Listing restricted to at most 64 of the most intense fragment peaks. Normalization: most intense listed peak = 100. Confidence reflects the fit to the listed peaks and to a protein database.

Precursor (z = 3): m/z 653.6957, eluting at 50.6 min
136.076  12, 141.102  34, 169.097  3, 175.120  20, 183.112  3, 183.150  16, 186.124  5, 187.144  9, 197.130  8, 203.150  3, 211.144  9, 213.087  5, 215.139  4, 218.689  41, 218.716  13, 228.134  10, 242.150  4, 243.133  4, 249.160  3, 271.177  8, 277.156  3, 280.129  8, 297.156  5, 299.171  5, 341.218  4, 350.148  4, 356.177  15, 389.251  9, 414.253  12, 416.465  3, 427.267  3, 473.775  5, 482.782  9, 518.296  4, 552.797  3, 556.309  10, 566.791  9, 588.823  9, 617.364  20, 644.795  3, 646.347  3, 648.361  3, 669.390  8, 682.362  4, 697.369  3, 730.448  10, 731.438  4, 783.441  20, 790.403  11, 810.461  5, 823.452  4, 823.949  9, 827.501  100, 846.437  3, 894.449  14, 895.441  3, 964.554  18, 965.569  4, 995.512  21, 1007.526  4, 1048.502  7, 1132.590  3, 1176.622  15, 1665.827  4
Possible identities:
#1 K(cam)QLEINPDHPIVETLR 65%
#2 (cam)-KQLEINPDHPIVETLR 10%
Localization is not certain.
Observed mass: 1958.065 Da
Peak labels for the first candidate:
y1	175.120
int. PI-CO	183.150
y3-H2O²⁺	186.124
int. TL-CO	187.144
int. TL-H2O	197.130
int. PI	211.144
int. PD	213.087
int. TL	215.139
int. IN	228.134
int. QL	242.150
int. LE	243.133
y2-NH3	271.177
b2-NH3	297.156
int. PDH	350.148
y3	389.251
y7²⁺	414.253
b3	427.267
y8-H2O²⁺	473.775
y8²⁺	482.782
y4	518.296
b4	556.309
b9²⁺	566.791
y10²⁺	588.823
y5	617.364
b5	669.390
y6	730.448
b6	783.441
y14²⁺	823.452
y7	827.501
y8	964.554
b8	995.512
b9	1132.590

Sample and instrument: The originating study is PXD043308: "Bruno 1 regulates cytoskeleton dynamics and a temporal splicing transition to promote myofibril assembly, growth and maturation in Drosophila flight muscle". Taxonomy: Drosophila melanogaster. Proteins were cut into peptides with trypsin. Instrument: Q Exactive HF, HCD.